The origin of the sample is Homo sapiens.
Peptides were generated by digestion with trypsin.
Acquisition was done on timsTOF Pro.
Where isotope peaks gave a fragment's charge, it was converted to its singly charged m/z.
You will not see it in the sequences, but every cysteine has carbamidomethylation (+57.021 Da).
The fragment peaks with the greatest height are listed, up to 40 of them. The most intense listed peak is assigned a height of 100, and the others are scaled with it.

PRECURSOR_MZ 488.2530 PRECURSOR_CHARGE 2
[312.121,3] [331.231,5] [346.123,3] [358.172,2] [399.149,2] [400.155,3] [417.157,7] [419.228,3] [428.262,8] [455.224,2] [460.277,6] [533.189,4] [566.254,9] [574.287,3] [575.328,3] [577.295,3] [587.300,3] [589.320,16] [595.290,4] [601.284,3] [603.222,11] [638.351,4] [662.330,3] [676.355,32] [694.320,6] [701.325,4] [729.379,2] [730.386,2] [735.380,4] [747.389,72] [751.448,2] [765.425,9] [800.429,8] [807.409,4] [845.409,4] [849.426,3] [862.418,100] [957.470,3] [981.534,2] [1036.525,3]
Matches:
  LDASEEAIK [secure]
Formula: C41H70N10O17; Calculated monoisotopic mass: 974.4920 Da; Error: -0.6 ppm; Share of listed intensity explained: 64%; Peptide ends: one end was not made by the enzyme; Residues the ladder does not order: A7-K9
Peak annotations: 862.418 (y8), 747.389 (y7), 676.355 (y6), 589.320 (y5), 460.277 (y4), 331.231 (y3), 346.123 (internal-SEE), 729.379 (y7-H2O)